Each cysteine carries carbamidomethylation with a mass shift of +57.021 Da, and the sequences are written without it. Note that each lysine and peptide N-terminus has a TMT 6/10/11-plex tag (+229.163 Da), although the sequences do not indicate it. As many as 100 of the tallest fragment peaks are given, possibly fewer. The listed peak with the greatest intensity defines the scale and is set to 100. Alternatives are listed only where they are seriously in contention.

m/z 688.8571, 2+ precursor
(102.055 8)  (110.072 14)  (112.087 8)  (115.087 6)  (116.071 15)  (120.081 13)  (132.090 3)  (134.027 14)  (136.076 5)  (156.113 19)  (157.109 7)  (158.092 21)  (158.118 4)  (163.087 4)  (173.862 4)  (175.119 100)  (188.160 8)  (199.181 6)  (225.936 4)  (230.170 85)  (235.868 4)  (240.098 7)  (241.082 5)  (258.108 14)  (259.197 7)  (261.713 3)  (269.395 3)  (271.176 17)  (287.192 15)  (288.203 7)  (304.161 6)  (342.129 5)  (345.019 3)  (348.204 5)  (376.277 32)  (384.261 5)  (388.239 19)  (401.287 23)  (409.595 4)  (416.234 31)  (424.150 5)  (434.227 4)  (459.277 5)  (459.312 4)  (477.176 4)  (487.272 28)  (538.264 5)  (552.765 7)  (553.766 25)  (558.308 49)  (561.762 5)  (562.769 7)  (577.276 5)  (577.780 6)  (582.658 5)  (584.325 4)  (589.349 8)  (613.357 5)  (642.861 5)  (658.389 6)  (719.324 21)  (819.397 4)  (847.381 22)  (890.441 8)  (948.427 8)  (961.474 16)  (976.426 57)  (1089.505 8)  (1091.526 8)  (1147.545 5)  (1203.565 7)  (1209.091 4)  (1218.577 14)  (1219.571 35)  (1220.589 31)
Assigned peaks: imm E 102.055 | imm R-NH3 112.087 | y1-H2O 157.109 | y1-NH3 158.092 | y1 175.119 | tag ion 230.170 | a1 259.197 | y2-NH3 271.176 | b1 287.192 | y2 288.203 | y3-NH3 384.261 | a2 388.239 | y3 401.287 | b2 416.234 | a3 459.277 | b3 487.272 | b4 558.308 | y6 819.397 | b6 847.381 | y7 890.441 | a7 948.427 | y8 961.474 | b7 976.426 | b8 1089.505
Interpretation: GEAACQ(+0.98)ELLR
Probability correct: 98%
Elemental formula: C54[13C]4H98N15[15N]O20S
Theoretical neutral mass: 1375.6969 Da
Error: +2.0 ppm
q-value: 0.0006
Precursor neutral mass: 1375.700 Da
Order not fixed by the main ion series: C5-Q6

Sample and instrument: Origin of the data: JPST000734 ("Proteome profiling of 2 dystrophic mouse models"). Sampled organism(s): Mus musculus. The sample: strain: C57BL/6 background; material: tibialis anterior muscle; health: mixed: healthy and Duchenne muscular dystrophy models; multiplexed genotypes: wild type, mdx, mdx52 (3 mice each); fraction: IEF fraction 13. Digestion protease: trypsin. Spectra were recorded on Q Exactive using HCD fragmentation.